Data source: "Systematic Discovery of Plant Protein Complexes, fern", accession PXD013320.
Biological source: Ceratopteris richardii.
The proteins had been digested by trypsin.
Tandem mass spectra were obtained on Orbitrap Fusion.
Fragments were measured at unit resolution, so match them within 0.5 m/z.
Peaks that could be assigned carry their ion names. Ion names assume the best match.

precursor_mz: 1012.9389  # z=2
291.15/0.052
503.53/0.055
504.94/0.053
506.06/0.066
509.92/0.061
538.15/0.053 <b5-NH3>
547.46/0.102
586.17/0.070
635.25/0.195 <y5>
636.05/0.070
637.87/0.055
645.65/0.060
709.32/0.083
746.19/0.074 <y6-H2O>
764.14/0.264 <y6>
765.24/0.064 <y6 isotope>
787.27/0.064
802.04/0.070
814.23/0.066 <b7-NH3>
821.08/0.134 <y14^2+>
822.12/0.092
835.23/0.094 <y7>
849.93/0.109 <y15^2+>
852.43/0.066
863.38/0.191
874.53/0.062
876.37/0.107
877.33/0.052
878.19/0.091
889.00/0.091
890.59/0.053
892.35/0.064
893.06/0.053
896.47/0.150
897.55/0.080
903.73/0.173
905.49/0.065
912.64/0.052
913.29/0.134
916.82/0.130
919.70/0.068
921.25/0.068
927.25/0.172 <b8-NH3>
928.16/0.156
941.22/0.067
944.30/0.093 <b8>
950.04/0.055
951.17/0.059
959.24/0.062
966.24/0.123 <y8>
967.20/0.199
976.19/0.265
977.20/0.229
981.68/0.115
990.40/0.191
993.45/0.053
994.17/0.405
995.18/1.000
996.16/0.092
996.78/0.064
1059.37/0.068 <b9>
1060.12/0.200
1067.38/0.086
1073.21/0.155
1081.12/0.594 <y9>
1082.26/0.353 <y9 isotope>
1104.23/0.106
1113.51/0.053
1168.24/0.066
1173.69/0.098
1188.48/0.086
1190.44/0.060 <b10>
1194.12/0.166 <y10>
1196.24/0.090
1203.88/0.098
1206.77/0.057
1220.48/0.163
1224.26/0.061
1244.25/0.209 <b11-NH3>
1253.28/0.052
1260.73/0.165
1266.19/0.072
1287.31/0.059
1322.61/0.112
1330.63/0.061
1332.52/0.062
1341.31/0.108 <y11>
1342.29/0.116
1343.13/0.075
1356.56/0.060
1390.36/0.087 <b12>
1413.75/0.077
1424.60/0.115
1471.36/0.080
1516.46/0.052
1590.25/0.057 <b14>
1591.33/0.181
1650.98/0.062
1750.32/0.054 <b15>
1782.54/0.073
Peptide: YYGGNEFIDMAESLC[Carbamidomethyl]QK
Posterior probability: 99%
PTMs: carbamidomethylation on C15
Chemical formula: C88H129N21O30S2
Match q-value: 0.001
Observed mass: 2023.863 Da
Order not fixed by the main ion series: G4-E6, S13-L14, Q16-K17